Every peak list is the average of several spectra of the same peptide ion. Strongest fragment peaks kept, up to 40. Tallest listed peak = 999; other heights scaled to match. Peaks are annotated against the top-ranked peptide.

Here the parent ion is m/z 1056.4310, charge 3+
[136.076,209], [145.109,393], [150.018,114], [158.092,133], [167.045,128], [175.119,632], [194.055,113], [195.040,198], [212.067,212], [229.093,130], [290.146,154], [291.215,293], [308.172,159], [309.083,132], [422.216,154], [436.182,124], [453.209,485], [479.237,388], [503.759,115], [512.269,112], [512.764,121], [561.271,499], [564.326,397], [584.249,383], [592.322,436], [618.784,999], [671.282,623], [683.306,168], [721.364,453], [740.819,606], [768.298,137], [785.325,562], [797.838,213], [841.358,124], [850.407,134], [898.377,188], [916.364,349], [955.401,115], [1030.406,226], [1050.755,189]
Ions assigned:
* 175.119 = y1 +R
* 290.146 = y2 +D
* 453.209 = y3 +Y
* 584.249 = y4 +M
* 671.282 = y5 +S
* 785.325 = y6 +N
* 916.364 = y7 +M
* 1030.406 = y8 +N
* 308.172 = b1 +[iTRAQ4plex]-Y
* 422.216 = b2 +N
* 479.237 = b3 +G
* 592.322 = b4 +L
* 721.364 = b5 +E
* 850.407 = b6 +E
* 503.759 = b7^2 +R
* 561.271 = b8^2 +D
* 618.784 = b9^2 +D
* 683.306 = b10^2 +E
* 740.819 = b11^2 +D
* 797.838 = b12^2 +N
* 841.358 = b13^2 +S
* 898.377 = b14^2 +N
* 955.401 = b15^2 +N
* 158.092 = y1-NH3
* 436.182 = y3-NH3
* 768.298 = y6-NH3
* 564.326 = a4
* 1050.755 = precursor-NH3^3
* 229.093 = internal NN
* 136.076 = Imm-Y
* 145.109 = intact tag
Peptide candidates:
- [iTRAQ4plex]-YNGLEERDDEDNSNNNNNMNSMYDR (near certain)
Modified residues: an iTRAQ 4-plex tag on the N-terminus
Elemental formula: C121[13C]3H187N40[15N]O53S2
Backbone bonds with an ion: 23 of 24
Order not fixed by the main ion series: none

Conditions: Organism of origin: Plasmodium falciparum. Fragmentation type: HCD.